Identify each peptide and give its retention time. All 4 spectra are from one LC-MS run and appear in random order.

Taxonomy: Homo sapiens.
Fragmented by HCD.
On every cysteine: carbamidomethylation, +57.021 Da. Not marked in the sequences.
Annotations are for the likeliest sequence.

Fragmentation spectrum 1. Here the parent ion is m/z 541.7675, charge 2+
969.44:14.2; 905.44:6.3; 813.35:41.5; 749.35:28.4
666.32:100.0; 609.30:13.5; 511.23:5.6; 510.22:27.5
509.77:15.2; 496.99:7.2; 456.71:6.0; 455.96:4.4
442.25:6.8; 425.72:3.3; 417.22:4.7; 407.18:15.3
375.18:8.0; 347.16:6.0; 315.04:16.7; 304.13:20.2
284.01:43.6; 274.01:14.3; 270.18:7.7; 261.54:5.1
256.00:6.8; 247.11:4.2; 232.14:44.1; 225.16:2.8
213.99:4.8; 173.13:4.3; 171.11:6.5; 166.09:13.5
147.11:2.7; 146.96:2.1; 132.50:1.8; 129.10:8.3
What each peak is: 171.11 = b2+ | 232.14 = y2+ | 247.11 = int(VM[Oxidation]) | 270.18 = b3+ | 304.13 = int(GVM[Oxidation]) | 347.16 = y3+ | 375.18 = y7-CH4SO++ | 407.18 = y7++ | 417.22 = b4+ | 456.71 = y8++ | 509.77 = p-CH4SO++ | 510.22 = y4+ | 609.30 = y5+ | 666.32 = y6+ | 749.35 = y7-CH4SO+ | 813.35 = y7+ | 905.44 = y9-CH4SO+ | 969.44 = y9+
Peptide candidates: {"LGVM[Oxidation]GVYDGR": "99%"}
Retention time: 33.0 min

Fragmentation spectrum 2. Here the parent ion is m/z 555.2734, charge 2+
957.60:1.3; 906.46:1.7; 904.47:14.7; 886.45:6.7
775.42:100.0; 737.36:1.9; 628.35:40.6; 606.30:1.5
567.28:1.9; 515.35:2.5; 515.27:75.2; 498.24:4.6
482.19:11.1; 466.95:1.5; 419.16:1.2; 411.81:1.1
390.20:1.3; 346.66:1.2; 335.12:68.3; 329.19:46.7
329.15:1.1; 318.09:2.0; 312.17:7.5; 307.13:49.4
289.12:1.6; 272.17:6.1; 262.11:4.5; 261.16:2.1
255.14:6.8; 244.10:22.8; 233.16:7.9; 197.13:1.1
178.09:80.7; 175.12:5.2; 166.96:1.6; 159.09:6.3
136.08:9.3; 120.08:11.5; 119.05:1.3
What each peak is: 120.08 = imm. F | 136.08 = imm. Y | 159.09 = imm. W | 175.12 = y1+ | 178.09 = a1+ | 233.16 = int(FL-CO) | 255.14 = y2-NH3+ | 261.16 = int(FL) | 272.17 = y2+ | 307.13 = a2+ | 312.17 = y3-NH3+ | 329.19 = y3+ | 335.12 = b2+ | 390.20 = int(EFL) | 482.19 = b3+ | 498.24 = y4-NH3+ | 515.27 = y4+ | 628.35 = y5+ | 775.42 = y6+ | 886.45 = y7-H2O+ | 904.47 = y7+
Peptide candidates: {"[Acetyl]-YEFLWGPR": "99%"}
Retention time: 51.5 min

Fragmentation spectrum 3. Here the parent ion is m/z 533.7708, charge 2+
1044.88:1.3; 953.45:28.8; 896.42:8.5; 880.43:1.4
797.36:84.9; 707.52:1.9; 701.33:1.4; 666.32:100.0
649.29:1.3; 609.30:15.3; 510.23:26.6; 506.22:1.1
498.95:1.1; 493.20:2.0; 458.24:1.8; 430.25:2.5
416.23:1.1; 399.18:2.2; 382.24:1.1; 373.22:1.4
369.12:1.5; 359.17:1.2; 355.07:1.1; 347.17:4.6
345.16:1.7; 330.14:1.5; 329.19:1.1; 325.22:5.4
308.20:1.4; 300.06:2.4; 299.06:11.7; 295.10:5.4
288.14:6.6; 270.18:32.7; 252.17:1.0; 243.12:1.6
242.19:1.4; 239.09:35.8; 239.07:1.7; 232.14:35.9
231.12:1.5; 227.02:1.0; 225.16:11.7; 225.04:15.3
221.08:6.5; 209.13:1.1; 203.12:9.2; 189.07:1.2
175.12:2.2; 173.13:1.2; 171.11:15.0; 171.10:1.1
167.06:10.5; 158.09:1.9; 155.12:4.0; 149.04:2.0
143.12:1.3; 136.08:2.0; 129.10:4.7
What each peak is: 136.08 = imm. Y | 143.12 = a2+ | 158.09 = y1-NH3+ | 171.11 = b2+ | 175.12 = y1+ | 189.07 = int(MG) | 203.12 = int(VM-CO) | 231.12 = int(VM) | 232.14 = y2+ | 242.19 = a3+ | 252.17 = b3-H2O+ | 270.18 = b3+ | 288.14 = int(GVM) | 330.14 = y3-NH3+ | 345.16 = int(GVMG) | 347.17 = y3+ | 399.18 = y7++ | 493.20 = y4-NH3+ | 510.23 = y4+ | 609.30 = y5+ | 649.29 = y6-NH3+ | 666.32 = y6+ | 797.36 = y7+ | 896.42 = y8+ | 953.45 = y9+
Peptide candidates: {"LGVMGVYDGR": "99%"}
Retention time: 37.9 min

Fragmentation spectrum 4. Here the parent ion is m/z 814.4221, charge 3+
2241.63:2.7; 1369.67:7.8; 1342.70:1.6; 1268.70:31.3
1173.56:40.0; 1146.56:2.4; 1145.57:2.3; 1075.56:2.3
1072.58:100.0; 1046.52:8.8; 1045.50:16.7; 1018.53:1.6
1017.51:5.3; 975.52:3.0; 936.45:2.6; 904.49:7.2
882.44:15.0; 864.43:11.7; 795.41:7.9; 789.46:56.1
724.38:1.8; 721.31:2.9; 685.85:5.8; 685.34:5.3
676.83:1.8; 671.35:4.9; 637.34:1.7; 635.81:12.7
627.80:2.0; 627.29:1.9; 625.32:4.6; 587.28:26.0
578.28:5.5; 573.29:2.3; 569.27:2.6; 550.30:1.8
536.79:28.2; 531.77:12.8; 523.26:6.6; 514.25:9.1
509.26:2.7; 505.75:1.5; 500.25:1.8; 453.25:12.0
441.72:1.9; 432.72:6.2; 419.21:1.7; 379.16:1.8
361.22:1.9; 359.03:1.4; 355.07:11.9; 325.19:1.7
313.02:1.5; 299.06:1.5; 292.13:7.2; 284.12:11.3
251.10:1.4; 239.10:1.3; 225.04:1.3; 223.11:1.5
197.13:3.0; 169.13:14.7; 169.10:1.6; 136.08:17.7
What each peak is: 136.08 = imm. Y | 169.10 = int(PA) | 169.13 = int(PV-CO) | 197.13 = int(PV) | 223.11 = int(SY-CO) | 251.10 = int(SY) | 284.12 = int(PAD) | 292.13 = int(YQ) | 325.19 = int(QPV) | 361.22 = y3+ | 379.16 = int(SYQ) | 432.72 = b9-H2O++ | 441.72 = b9++ | 453.25 = b4+ | 514.25 = b10-H2O++ | 523.26 = b10++ | 536.79 = y10++ | 550.30 = b5+ | 578.28 = b11-H2O++ | 587.28 = b11++ | 627.29 = b12-NH3++ | 627.80 = b12-NH3++ isotope | 635.81 = b12++ | 637.34 = b6+ | 676.83 = b13-NH3++ | 685.34 = b13++ | 685.85 = b13++ isotope | 724.38 = b7+ | 789.46 = y7+ | 795.41 = b8+ | 864.43 = b9-H2O+ | 882.44 = b9+ | 904.49 = y8+ | 975.52 = y9+ | 1017.51 = a10+ | 1045.50 = b10+ | 1072.58 = y10+ | 1145.57 = a11+ | 1146.56 = a11+ isotope | 1173.56 = b11+ | 1268.70 = y12+ | 1369.67 = b13+
Peptide candidates: {"PRAQPSSASYQPVPADPFAIVSR": "99%"}
Retention time: 44.2 min